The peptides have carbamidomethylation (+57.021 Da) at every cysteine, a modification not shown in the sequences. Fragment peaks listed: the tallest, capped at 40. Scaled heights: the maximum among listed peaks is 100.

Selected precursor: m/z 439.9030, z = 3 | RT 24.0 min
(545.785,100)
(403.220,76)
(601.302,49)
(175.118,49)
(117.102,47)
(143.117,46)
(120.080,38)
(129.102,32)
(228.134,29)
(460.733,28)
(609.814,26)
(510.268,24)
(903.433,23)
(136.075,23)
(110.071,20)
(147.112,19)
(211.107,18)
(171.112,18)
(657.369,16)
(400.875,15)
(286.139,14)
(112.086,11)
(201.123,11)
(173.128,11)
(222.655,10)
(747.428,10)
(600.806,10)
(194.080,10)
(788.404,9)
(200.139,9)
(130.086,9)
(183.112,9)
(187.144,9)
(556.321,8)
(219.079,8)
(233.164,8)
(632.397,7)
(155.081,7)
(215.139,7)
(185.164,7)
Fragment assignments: {"y(1) +R": 175.118, "y(3)++ +LR": 222.655, "y(6)++ +MTE": 403.220, "y(7)++ +D": 460.733, "y(8)++ +V": 510.268, "y(9)++ +A": 545.785, "y(10)++ +Q": 609.814, "b(2) +VQ": 228.134, "y(4)-NH3": 556.321, "y(5)-NH3": 657.369, "y(6)-NH3": 788.404, "y(7)-NH3": 903.433, "y(10)-H2O++": 600.806, "y(10)-NH3++": 601.302, "b(2)-NH3": 211.107, "a(2)": 200.139, "internal AV-CO": 143.117, "internal AV": 171.112, "internal AVD": 286.139, "imm(R-NH3)": 112.086}
Call: VQAVDMTELRR
Assignment confidence: very high
Lower-ranked matches: none found
Precursor error: +0.1 ppm
Cleavages seen: 7 of 10
Residues whose order the peaks leave open: M6-E8, L9-R10

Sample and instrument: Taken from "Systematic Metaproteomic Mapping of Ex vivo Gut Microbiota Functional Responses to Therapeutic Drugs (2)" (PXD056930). The sample: organism: human gut metagenome; material: feces (ex vivo cultured gut microbiota). Peptides were produced with trypsin as the protease. Spectra from Orbitrap Exploris 480, fragmentation method HCD.